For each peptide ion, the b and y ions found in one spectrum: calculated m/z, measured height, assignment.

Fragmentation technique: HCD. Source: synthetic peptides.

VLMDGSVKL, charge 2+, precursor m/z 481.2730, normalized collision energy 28
BEGIN PEAKS
* [749.386]=100 [y7]
* [213.160]=37 [b2]
* [862.470]=25 [y8]
* [618.346]=22 [y6]
* [260.197]=13 [y2]
* [503.319]=11 [y5]
* [132.102]=9 [y1]
* [359.265]=2 [y3]
* [375.197]=2 [y7++]
* [344.200]=2 [b3]
* [702.349]=2 [b7]
* [431.739]=2 [y8++]
* [603.281]=1 [b6]
* [446.297]=1 [y4]
* [830.444]=1 [b8]
* [516.249]=1 [b5]
END PEAKS

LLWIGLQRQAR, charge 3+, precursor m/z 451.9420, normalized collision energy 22
BEGIN PEAKS
* [564.325]=100 [y9++]
* [471.286]=14 [y8++]
* [620.867]=13 [y10++]
* [414.744]=9 [y7++]
* [227.175]=8 [b2]
* [413.255]=2 [b3]
* [386.233]=1 [y6++]
* [526.339]=1 [b4]
* [175.119]=1 [y1]
* [329.691]=1 [y5++]
* [374.215]=1 [y3]
* [265.662]=1 [y4++]
END PEAKS

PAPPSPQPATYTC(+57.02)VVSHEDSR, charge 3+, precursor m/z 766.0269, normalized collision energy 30
BEGIN PEAKS
* [262.151]=100 [y2]
* [730.311]=72 [y6]
* [811.367]=69 [y14++]
* [829.380]=66 [y7]
* [169.097]=51 [b2]
* [923.923]=39 [y16++]
* [1015.965]=37 [y18++]
* [928.448]=34 [y8]
* [1064.492]=26 [y19++]
* [967.439]=23 [y17++]
* [643.279]=21 [y5]
* [1088.479]=21 [y9]
* [675.346]=20 [b7]
* [415.194]=19 [y7++]
* [595.267]=18 [y10++]
* [365.659]=16 [y6++]
* [175.119]=16 [y1]
* [1189.527]=14 [y10]
* [506.221]=13 [y4]
* [322.143]=13 [y5++]
* [960.451]=11 [b18++]
* [1621.728]=11 [y14]
* [266.150]=8 [b3]
* [464.728]=8 [y8++]
* [450.235]=7 [b5]
* [253.614]=6 [y4++]
END PEAKS

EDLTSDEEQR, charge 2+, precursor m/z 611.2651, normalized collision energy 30
BEGIN PEAKS
* [763.322]=100 [y6]
* [245.077]=94 [b2]
* [864.369]=60 [y7]
* [676.290]=43 [y5]
* [561.263]=30 [y4]
* [303.178]=28 [y2]
* [358.161]=18 [b3]
* [432.220]=17 [y3]
* [175.119]=17 [y1]
* [977.453]=8 [y8]
* [459.209]=7 [b4]
* [432.688]=4 [y7++]
* [382.164]=1 [y6++]
* [661.268]=1 [b6]
* [790.310]=1 [b7]
* [489.230]=1 [y8++]
* [1092.480]=1 [y9]
END PEAKS

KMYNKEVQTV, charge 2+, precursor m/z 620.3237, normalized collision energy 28
BEGIN PEAKS
* [219.134]=100 [y2]
* [980.505]=91 [y8]
* [561.784]=86 [b9++]
* [1021.514]=86 [b8]
* [893.455]=80 [b7]
* [1111.545]=74 [y9]
* [511.260]=40 [b8++]
* [260.143]=30 [b2]
* [423.206]=29 [b3]
* [817.441]=26 [y7]
* [665.344]=25 [b5]
* [347.193]=25 [y3]
* [537.249]=20 [b4]
* [794.387]=20 [b6]
* [118.086]=16 [y1]
* [703.398]=15 [y6]
* [447.231]=13 [b7++]
* [1122.561]=6 [b9]
* [397.697]=6 [b6++]
* [575.304]=5 [y5]
END PEAKS

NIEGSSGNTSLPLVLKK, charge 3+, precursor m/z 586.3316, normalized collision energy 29
BEGIN PEAKS
* [765.430]=100 [y15++]
* [697.497]=65 [y6]
* [700.909]=58 [y14++]
* [228.134]=40 [b2]
* [388.292]=18 [y3]
* [897.613]=17 [y8]
* [628.882]=13 [y12++]
* [810.581]=12 [y7]
* [349.252]=12 [y6++]
* [275.208]=12 [y2]
* [357.177]=11 [b3]
* [672.398]=11 [y13++]
* [998.661]=11 [y9]
* [147.113]=9 [y1]
* [585.366]=8 [y11++]
* [487.360]=7 [y4]
* [1169.725]=5 [y11]
* [1112.704]=4 [y10]
* [821.972]=3 [y16++]
* [600.444]=3 [y5]
* [499.834]=2 [y9++]
* [556.856]=2 [y10++]
* [1256.757]=2 [y12]
* [405.794]=2 [y7++]
* [759.327]=1 [b8]
* [414.198]=1 [b4]
* [501.230]=1 [b5]
* [645.284]=1 [b7]
END PEAKS

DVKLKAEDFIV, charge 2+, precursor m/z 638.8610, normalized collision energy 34
BEGIN PEAKS
* [1046.552]=100 [b9]
* [523.779]=82 [b9++]
* [231.170]=71 [y2]
* [456.282]=48 [b4]
* [215.103]=44 [b2]
* [450.245]=37 [b8++]
* [118.086]=33 [y1]
* [392.732]=26 [b7++]
* [784.456]=25 [b7]
* [899.483]=24 [b8]
* [343.198]=20 [b3]
* [580.322]=15 [b10++]
* [584.377]=12 [b5]
* [655.414]=11 [b6]
* [1159.636]=9 [b10]
* [821.440]=9 [y7]
* [934.524]=9 [y8]
* [1062.619]=8 [y9]
* [531.813]=6 [y9++]
END PEAKS

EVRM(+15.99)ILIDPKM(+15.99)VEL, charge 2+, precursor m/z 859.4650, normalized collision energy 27
BEGIN PEAKS
* [986.534]=100 [b8]
* [732.396]=75 [y6]
* [871.507]=22 [b7]
* [729.396]=13 [b12++]
* [793.918]=12 [b13++]
* [679.862]=10 [b11++]
* [1211.682]=10 [b10]
* [758.423]=6 [b6]
* [507.248]=5 [y4]
* [847.423]=5 [y7]
* [645.339]=4 [b5]
* [537.299]=3 [y9++]
* [794.944]=3 [y13++]
* [385.219]=2 [b3]
* [229.118]=2 [b2]
* [635.343]=2 [y5]
* [532.255]=2 [b4]
* [606.344]=2 [b10++]
* [1073.591]=1 [y9]
* [960.507]=1 [y8]
* [261.145]=1 [y2]
* [1083.587]=1 [b9]
* [745.409]=1 [y12++]
* [360.213]=1 [y3]
* [542.297]=1 [b9++]
* [436.257]=1 [b7++]
END PEAKS

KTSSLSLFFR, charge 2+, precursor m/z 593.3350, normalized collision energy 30
BEGIN PEAKS
* [956.520]=100 [y8]
* [1057.568]=98 [y9]
* [669.372]=30 [y5]
* [869.488]=21 [y7]
* [782.456]=14 [y6]
* [230.150]=11 [b2]
* [582.340]=8 [y4]
* [175.119]=7 [y1]
* [469.256]=7 [y3]
* [517.298]=5 [b5]
* [322.187]=3 [y2]
* [317.182]=3 [b3]
* [864.483]=2 [b8]
* [717.414]=2 [b7]
* [604.330]=1 [b6]
* [404.214]=1 [b4]
* [1011.551]=1 [b9]
END PEAKS